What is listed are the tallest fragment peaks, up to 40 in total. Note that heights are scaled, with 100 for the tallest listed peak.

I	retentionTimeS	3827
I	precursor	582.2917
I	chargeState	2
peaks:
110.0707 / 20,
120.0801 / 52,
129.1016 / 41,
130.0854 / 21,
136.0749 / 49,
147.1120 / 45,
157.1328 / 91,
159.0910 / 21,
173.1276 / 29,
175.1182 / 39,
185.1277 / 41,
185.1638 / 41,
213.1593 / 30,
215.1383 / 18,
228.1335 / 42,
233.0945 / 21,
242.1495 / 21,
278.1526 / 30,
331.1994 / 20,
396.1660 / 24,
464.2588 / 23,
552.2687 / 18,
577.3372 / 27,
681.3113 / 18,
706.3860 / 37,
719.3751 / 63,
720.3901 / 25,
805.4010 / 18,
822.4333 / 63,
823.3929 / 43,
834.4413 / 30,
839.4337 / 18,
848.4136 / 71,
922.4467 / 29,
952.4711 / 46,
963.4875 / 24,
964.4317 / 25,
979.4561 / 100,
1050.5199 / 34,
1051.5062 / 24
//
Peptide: ALMEC[Carbamidomethyl]ALEVK, 0.90
Chemical formula: C49H86N12O16S2 | Calculated monoisotopic mass: 1162.5726 Da | Precursor error: -3.2 ppm | Share of listed intensity explained: 33% | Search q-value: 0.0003 | Protein match: Adenomatous polyposis coli protein (APC, P25054) | Measured neutral mass: 1162.569 Da
Fragment matches: 129.10: y1-H2O | 130.09: y1-NH3 | 147.11: y1 | 157.13: a2 | 185.13: b2 | 719.38: y6 | 848.41: y7 | 979.46: y8

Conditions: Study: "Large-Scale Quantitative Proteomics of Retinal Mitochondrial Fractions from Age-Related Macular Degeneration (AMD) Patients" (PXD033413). The sample was taken from Homo sapiens. Digestion enzyme: trypsin. MS instrument: Orbitrap Fusion Lumos.